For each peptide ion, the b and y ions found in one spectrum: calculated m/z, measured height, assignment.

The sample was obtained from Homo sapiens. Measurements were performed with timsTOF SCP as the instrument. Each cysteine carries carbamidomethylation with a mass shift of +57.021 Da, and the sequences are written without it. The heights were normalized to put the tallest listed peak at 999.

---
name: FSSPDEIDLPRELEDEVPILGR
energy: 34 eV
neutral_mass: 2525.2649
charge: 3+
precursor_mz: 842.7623
peak_list:
- [235.11, 999, "b2"]
- [322.14, 533, "b3"]
- [534.22, 276, "b5"]
- [555.36, 564, "y5"]
- [654.43, 595, "y6"]
- [663.26, 276, "b6"]
- [761.91, 429, "y13(2+)"]
- [776.35, 429, "b7"]
- [814.89, 729, "b14(2+)"]
- [818.46, 380, "y14(2+)"]
- [875.97, 864, "y15(2+)"]
- [898.50, 325, "y8"]
- [932.51, 55, "y16(2+)"]
- [936.93, 582, "b16(2+)"]
- [986.46, 55, "b17(2+)"]
- [1004.46, 362, "b9"]
- [1103.07, 527, "y19(2+)"]
- [1146.59, 539, "y20(2+)"]

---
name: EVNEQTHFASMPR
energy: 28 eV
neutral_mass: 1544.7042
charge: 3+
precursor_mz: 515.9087
peak_list:
- [272.17, 284, "y2"]
- [403.21, 485, "y3"]
- [423.21, 768, "y7(2+)"]
- [473.73, 839, "y8(2+)"]
- [490.24, 378, "y4"]
- [528.74, 567, "b9(2+)"]
- [537.76, 698, "y9(2+)"]
- [561.28, 165, "y5"]
- [572.26, 290, "b10(2+)"]
- [602.28, 963, "y10(2+)"]
- [659.30, 999, "y11(2+)"]
- [708.35, 384, "y6"]
- [708.84, 479, "y12(2+)"]
- [845.41, 449, "y7"]
- [946.46, 502, "y8"]
- [1074.51, 195, "y9"]

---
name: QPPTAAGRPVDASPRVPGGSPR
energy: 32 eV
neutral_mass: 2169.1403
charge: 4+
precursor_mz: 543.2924
peak_list:
- [413.24, 574, "y8(2+)"]
- [461.76, 564, "y9(2+)"]
- [473.25, 513, "y5"]
- [488.27, 703, "b10(2+)"]
- [540.80, 999, "y11(2+)"]
- [570.30, 712, "y6"]
- [581.30, 453, "b12(2+)"]
- [598.31, 467, "y12(2+)"]
- [647.85, 500, "y13(2+)"]
- [669.37, 116, "y7"]
- [696.37, 583, "y14(2+)"]
- [838.45, 490, "y17(2+)"]
- [906.48, 42, "b19(2+)"]
- [924.50, 254, "y19(2+)"]
- [1161.60, 240, "b12"]

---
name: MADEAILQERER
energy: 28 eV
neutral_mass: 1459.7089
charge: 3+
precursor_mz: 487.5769
peak_list:
- [304.16, 232, "y2"]
- [318.11, 325, "b3"]
- [460.26, 275, "y3"]
- [472.27, 458, "y7(2+)"]
- [507.79, 368, "y8(2+)"]
- [572.31, 999, "y9(2+)"]
- [629.82, 962, "y10(2+)"]
- [665.34, 703, "y11(2+)"]
- [717.36, 139, "y5"]
- [830.45, 279, "y6"]

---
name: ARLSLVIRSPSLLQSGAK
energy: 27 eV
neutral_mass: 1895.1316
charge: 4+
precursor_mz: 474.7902
peak_list:
- [275.17, 448, "y3"]
- [362.20, 583, "y4"]
- [428.26, 484, "b4"]
- [455.30, 425, "b8(2+)"]
- [490.26, 999, "y5"]
- [498.82, 479, "b9(2+)"]
- [541.35, 335, "b5"]
- [547.35, 493, "b10(2+)"]
- [590.86, 646, "b11(2+)"]
- [603.35, 588, "y6"]
- [628.87, 479, "y12(2+)"]
- [640.41, 330, "b6"]
- [647.40, 552, "b12(2+)"]
- [703.95, 863, "b13(2+)"]
- [716.43, 457, "y7"]

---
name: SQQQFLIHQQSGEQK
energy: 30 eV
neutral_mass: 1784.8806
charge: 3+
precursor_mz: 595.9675
peak_list:
- [344.16, 892, "b3"]
- [471.23, 761, "y8(2+)"]
- [527.77, 779, "y9(2+)"]
- [548.27, 565, "y5"]
- [584.31, 803, "y10(2+)"]
- [657.84, 773, "y11(2+)"]
- [676.33, 315, "y6"]
- [721.87, 999, "y12(2+)"]
- [785.90, 583, "y13(2+)"]
- [804.38, 440, "y7"]
- [941.44, 274, "y8"]
- [982.51, 541, "b8"]
- [1054.53, 470, "y9"]
- [1314.68, 738, "y11"]

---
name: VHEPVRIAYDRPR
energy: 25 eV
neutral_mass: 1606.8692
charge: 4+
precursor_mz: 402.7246
peak_list:
- [272.17, 496, "y2"]
- [353.69, 999, "y5(2+)"]
- [366.18, 432, "b3"]
- [389.20, 812, "y6(2+)"]
- [428.27, 586, "y3"]
- [445.75, 561, "y7(2+)"]
- [543.30, 277, "y4"]
- [590.81, 142, "b10(2+)"]
- [621.86, 516, "y10(2+)"]
- [686.38, 722, "y11(2+)"]
- [706.36, 374, "y5"]
- [777.40, 322, "y6"]

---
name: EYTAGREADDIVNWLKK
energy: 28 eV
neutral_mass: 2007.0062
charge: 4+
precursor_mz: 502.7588
peak_list:
- [388.29, 999, "y3"]
- [574.37, 580, "y4"]
- [601.33, 72, "y10(2+)"]
- [688.41, 508, "y5"]
- [772.41, 951, "y13(2+)"]
- [787.48, 644, "y6"]
- [900.57, 572, "y7"]
- [1130.62, 379, "y9"]

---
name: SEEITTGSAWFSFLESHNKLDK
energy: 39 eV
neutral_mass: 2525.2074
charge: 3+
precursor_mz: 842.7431
peak_list:
- [217.08, 392, "b2"]
- [346.12, 793, "b3"]
- [375.22, 295, "y3"]
- [377.71, 538, "y6(2+)"]
- [421.23, 425, "y7(2+)"]
- [459.21, 275, "b4"]
- [485.75, 433, "y8(2+)"]
- [503.32, 380, "y4"]
- [560.26, 364, "b5"]
- [617.36, 295, "y5"]
- [659.34, 999, "y11(2+)"]
- [661.30, 303, "b6"]
- [718.33, 150, "b7"]
- [732.88, 546, "y12(2+)"]
- [754.42, 315, "y6"]
- [805.36, 77, "b8"]
- [825.92, 328, "y13(2+)"]
- [841.45, 243, "y7"]
- [861.44, 263, "y14(2+)"]
- [904.95, 291, "y15(2+)"]
- [933.46, 287, "y16(2+)"]
- [983.99, 510, "y17(2+)"]
- [1012.46, 97, "b18(2+)"]
- [1034.51, 404, "y18(2+)"]
- [1083.58, 493, "y9"]
- [1091.05, 287, "y19(2+)"]
- [1155.57, 558, "y20(2+)"]
- [1230.65, 166, "y10"]

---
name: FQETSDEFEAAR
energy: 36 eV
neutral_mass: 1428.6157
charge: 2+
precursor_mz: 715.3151
peak_list:
- [276.13, 762, "b2"]
- [317.19, 681, "y3"]
- [405.18, 843, "b3"]
- [446.24, 592, "y4"]
- [506.22, 799, "b4"]
- [593.26, 340, "b5"]
- [593.30, 599, "y5"]
- [708.28, 163, "b6"]
- [722.35, 540, "y6"]
- [837.33, 873, "b7"]
- [837.37, 955, "y7"]
- [924.41, 629, "y8"]
- [984.39, 266, "b8"]
- [1025.45, 999, "y9"]
- [1154.50, 814, "y10"]

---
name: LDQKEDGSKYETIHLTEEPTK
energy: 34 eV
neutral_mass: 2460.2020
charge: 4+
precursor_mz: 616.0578
peak_list:
- [248.16, 194, "y2"]
- [302.15, 376, "y5(2+)"]
- [345.21, 281, "y3"]
- [357.18, 227, "b3"]
- [474.26, 343, "y4"]
- [477.75, 999, "y8(2+)"]
- [485.27, 528, "b4"]
- [501.25, 281, "b9(2+)"]
- [584.81, 277, "y10(2+)"]
- [603.30, 281, "y5"]
- [614.31, 268, "b5"]
- [649.34, 392, "y11(2+)"]
- [697.83, 595, "b12(2+)"]
- [704.35, 392, "y6"]
- [729.34, 301, "b6"]
- [730.87, 396, "y12(2+)"]
- [786.36, 256, "b7"]
- [794.91, 632, "y13(2+)"]
- [817.43, 747, "y7"]
- [822.90, 153, "b14(2+)"]
- [873.39, 483, "b8"]
- [879.44, 136, "b15(2+)"]
- [924.45, 272, "y16(2+)"]
- [954.49, 252, "y8"]

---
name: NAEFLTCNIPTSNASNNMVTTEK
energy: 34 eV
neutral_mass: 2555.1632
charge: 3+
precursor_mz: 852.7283
peak_list:
- [315.13, 285, "b3"]
- [462.20, 361, "b4"]
- [478.25, 511, "y4"]
- [575.28, 345, "b5"]
- [676.33, 460, "b6"]
- [708.36, 301, "y6"]
- [747.35, 999, "y14(2+)"]
- [936.45, 389, "y8"]
- [940.93, 436, "y17(2+)"]
- [950.40, 91, "b8"]
- [1023.48, 361, "y9"]
- [1063.49, 107, "b9"]

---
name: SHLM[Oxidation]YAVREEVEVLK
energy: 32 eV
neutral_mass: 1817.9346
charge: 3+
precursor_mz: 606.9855
peak_list:
- [225.10, 406, "b2"]
- [338.18, 368, "b3"]
- [485.22, 395, "b4"]
- [552.27, 417, "b9(2+)"]
- [616.79, 758, "b10(2+)"]
- [666.32, 549, "b11(2+)"]
- [730.85, 555, "b12(2+)"]
- [741.39, 434, "y12(2+)"]
- [780.38, 472, "b13(2+)"]
- [797.93, 999, "y13(2+)"]
- [1001.56, 373, "y8"]

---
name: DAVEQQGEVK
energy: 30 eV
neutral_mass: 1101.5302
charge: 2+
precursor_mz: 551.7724
peak_list:
- [246.18, 374, "y2"]
- [286.14, 895, "b3"]
- [375.22, 142, "y3"]
- [415.18, 563, "b4"]
- [432.25, 450, "y4"]
- [543.24, 592, "b5"]
- [560.30, 739, "y5"]
- [671.30, 237, "b6"]
- [688.36, 587, "y6"]
- [728.32, 379, "b7"]
- [817.41, 999, "y7"]
- [857.36, 156, "b8"]
- [916.47, 758, "y8"]